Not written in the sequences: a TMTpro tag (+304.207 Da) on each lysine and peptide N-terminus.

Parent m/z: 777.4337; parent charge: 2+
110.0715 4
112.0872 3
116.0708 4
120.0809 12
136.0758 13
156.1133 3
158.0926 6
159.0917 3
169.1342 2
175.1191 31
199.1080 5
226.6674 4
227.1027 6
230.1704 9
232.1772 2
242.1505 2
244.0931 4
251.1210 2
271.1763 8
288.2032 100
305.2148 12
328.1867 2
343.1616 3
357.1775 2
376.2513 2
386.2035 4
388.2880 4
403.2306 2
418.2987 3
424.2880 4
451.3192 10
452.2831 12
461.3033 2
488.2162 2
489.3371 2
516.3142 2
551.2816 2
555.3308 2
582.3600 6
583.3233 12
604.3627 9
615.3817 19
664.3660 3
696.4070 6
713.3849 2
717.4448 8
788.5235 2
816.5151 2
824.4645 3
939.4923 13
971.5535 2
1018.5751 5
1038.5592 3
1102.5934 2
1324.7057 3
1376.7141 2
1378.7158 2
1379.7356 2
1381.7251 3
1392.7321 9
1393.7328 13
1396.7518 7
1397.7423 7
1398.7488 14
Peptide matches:
1) FMLQDVLDLR [70%]
2) FMLQDVIDLR [25%]
Leucine and isoleucine cannot be told apart here.
Neutral mass: 1552.853 Da
Fragment ions (top candidate): 112.0872 is Imm-R-NH3, 120.0809 is Imm-F, 158.0926 is y_1-NH3, 175.1191 is y_1, 242.1505 is int(LQ), 244.0931 is int(QD), 271.1763 is y_2-NH3, 288.2032 is y_2, 305.2148 is intact tag, 328.1867 is int(DVL), 343.1616 is int(QDV), 357.1775 is int(LQD), 386.2035 is y_3-NH3, 403.2306 is y_3, 424.2880 is a_1, 452.2831 is b_1, 488.2162 is int(MLQD), 516.3142 is y_4, 555.3308 is a_2, 583.3233 is b_2, 615.3817 is y_5, 696.4070 is b_3, 713.3849 is y_6-NH3, 824.4645 is b_4, 939.4923 is b_5, 971.5535 is y_8, 1038.5592 is b_6, 1102.5934 is y_9

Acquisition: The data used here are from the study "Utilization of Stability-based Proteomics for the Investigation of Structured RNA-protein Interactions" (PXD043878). In terms of species, the sample is from Homo sapiens. Recorded for this sample: strain: LNCaP; material: nuclear lysate. Protein cleavage by trypsin. MS2 spectra: HCD, acquired on Orbitrap Exploris 480.